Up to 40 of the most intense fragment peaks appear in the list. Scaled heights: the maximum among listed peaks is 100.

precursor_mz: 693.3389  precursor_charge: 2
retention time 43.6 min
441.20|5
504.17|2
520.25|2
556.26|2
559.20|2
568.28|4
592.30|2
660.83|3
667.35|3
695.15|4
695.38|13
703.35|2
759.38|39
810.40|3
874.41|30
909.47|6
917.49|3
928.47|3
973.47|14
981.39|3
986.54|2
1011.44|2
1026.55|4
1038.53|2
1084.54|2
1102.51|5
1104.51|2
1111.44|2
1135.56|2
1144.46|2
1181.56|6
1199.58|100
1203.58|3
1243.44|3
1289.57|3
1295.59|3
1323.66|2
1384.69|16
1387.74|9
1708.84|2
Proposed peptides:
1. SVPEVDPAATM(ox)PR [secure]
Molecular formula: C58H96N16O21S
Protein match: TOM1-like protein 2 (TOM1L2, Q6ZVM7)
Species: Homo sapiens
Assignments: 520.25: y4, 759.38: y7, 874.41: y8, 973.47: y9, 1102.51: y10, 1199.58: y11, 695.38: y7-CH4SO, 909.47: y9-CH4SO, 1181.56: y11-H2O, 441.20: int. PEVD

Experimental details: The specimen is from Homo sapiens. Sample conditions: material: esophageal biopsy. Digestion of the proteins employed trypsin. MS used: timsTOF Pro 2.